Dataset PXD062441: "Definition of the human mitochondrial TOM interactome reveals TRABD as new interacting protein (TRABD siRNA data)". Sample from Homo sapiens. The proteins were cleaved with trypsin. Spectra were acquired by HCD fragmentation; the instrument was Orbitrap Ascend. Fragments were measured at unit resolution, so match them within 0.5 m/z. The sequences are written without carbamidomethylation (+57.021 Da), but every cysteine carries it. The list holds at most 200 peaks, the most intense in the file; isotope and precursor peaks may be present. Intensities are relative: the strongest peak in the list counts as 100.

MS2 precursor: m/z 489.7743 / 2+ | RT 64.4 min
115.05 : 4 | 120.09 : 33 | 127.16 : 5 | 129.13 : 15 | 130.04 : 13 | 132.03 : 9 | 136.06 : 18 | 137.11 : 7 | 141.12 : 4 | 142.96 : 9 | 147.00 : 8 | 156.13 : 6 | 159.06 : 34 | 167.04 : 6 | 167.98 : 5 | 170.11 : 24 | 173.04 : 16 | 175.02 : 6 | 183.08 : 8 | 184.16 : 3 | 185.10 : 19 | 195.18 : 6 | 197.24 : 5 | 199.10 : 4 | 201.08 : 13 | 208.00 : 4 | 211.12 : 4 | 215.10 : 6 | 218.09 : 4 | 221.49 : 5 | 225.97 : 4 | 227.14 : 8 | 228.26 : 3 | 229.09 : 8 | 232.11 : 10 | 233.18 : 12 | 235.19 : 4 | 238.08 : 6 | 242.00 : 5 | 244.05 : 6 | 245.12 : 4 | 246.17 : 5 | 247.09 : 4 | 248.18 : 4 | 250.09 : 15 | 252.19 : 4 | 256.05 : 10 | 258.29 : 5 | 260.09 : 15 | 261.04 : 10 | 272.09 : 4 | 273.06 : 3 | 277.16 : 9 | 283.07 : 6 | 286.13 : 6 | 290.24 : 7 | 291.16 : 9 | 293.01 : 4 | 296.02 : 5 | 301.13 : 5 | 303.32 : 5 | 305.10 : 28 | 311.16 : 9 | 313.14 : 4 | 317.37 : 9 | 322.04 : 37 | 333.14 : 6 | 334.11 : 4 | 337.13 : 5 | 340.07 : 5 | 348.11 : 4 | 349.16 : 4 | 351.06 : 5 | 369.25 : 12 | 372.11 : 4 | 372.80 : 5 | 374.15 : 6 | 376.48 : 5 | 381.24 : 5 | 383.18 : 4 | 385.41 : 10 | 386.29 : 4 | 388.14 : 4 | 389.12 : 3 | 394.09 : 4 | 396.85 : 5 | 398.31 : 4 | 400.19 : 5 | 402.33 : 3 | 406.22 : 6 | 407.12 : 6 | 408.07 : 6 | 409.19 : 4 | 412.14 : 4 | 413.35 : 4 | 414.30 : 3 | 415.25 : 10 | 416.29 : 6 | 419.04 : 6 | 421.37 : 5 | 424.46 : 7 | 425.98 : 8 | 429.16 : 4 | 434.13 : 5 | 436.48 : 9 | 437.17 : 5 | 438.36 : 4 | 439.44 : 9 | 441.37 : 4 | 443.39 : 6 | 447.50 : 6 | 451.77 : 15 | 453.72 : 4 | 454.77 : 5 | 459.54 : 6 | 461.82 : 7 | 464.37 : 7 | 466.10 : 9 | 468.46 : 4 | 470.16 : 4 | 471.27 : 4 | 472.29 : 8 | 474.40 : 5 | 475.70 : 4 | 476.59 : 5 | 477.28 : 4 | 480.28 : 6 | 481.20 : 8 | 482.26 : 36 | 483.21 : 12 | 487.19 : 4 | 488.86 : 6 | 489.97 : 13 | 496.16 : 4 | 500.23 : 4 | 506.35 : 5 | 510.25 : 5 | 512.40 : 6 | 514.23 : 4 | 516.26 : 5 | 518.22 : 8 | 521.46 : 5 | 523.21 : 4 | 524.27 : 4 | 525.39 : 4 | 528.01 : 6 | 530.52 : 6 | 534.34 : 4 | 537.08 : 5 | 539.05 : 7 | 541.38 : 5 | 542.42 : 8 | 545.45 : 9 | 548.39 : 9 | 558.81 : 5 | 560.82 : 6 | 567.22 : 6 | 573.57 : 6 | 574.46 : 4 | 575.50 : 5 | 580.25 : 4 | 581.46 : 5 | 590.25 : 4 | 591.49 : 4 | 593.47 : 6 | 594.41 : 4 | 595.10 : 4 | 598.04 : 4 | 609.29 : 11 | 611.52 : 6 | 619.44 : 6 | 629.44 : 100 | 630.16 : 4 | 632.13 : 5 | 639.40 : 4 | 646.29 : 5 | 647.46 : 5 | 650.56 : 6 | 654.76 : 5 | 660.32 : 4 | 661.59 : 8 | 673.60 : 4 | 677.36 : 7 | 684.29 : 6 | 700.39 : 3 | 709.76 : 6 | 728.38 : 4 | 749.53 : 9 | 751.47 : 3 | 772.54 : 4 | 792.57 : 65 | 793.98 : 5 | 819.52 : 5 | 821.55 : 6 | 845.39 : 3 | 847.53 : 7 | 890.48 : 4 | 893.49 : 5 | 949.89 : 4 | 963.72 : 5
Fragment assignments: 185.10 is y(1) +R[Label:13C(6)15N(4)] | 256.05 is y(2) +A | 369.25 is y(3) +L | 482.26 is y(4) +L | 629.44 is y(5) +F | 792.57 is y(6) +Y | 322.04 is a(2) | 120.09 is imm(F) | 136.06 is imm(Y) | 483.21 is y(4) iso1
Match: WYFLLAR[Label:13C(6)15N(4)] (firm)
Matched intensity: 22%; Backbone bonds with an ion: 6 of 6; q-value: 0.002; Precursor neutral mass: 977.534 Da